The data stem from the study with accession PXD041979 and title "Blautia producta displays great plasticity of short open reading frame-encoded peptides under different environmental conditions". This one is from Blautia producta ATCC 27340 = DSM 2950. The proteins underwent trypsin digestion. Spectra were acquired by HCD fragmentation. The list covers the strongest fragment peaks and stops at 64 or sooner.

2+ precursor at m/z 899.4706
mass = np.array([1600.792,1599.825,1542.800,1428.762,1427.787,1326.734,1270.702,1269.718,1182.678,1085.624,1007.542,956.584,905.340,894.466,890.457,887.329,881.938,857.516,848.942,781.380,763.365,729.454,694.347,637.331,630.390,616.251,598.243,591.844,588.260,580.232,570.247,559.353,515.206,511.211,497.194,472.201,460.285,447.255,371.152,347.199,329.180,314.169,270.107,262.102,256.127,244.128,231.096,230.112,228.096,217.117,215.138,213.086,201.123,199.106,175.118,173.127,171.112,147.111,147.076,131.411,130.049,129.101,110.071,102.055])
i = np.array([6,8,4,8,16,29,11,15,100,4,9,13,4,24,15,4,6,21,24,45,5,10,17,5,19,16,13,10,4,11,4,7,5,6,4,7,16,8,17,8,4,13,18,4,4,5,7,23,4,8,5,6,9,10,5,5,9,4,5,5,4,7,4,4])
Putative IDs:
1) TPGDTGSPEVQVAVLTAR - confident, 99%
PTMs: none | Calculated mass: 1796.9268 Da | Error: -0.1 ppm | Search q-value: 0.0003 | From protein: Small ribosomal subunit protein uS15 (rpsO, A0ABX6J8A3) | Observed mass: 1796.927 Da | Residues whose order the peaks leave open: T16-A17
Matched peaks: y1 (175.118), y3 (347.199), y4 (460.285), y5 (559.353), y6 (630.390), y7 (729.454), y8 (857.516), y9 (956.584), y10 (1085.624), y11 (1182.678), y11²⁺ (591.844), y12 (1269.718), y13 (1326.734), y14 (1427.787), y15 (1542.800), y16 (1599.825), y17²⁺ (848.942), b2 (199.106), b3 (256.127), b4 (371.152), b5 (472.201), b7 (616.251), b6-H2O (511.211), b7-H2O (598.243), a2 (171.112), a7 (588.260), precursor-H2O²⁺ (890.457), internal-LT (215.138), internal-PGD (270.107), internal-PGDTGS (515.206), immonium E (102.055)